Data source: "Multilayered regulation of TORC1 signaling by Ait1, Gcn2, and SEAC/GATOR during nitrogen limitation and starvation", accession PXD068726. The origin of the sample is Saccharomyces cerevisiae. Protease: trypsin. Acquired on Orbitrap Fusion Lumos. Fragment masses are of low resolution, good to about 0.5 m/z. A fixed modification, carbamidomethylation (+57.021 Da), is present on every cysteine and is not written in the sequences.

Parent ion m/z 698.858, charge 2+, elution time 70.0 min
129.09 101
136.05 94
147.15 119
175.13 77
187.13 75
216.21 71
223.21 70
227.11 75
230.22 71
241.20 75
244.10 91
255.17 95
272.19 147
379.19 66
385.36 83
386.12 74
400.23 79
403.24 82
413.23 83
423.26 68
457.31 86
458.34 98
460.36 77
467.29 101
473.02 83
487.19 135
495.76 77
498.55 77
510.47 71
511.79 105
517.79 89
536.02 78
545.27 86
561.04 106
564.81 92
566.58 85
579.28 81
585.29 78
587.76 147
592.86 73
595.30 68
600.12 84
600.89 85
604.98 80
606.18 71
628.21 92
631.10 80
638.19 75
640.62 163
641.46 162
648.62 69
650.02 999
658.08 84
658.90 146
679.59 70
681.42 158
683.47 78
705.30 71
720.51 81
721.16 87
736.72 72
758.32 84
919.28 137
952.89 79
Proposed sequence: TSLRNS[Phospho]LSSVPR
P(correct): 0.40
Runners-up: TS[Phospho]LRNSLSSVPR - 0.25; TSLRNSLSS[Phospho]VPR - 0.15; T[Phospho]SLRNSLSSVPR - 0.10
The peaks do not settle the modification site.
Precursor neutral mass: 1395.701 Da
Peaks accounted for for the first candidate:
650.02 → precursor-H3PO4++
272.19 → y2
458.34 → y4 or b4
255.17 → y2-NH3
545.27 → y5
413.23 → y7++
604.98 → y10++
175.13 → y1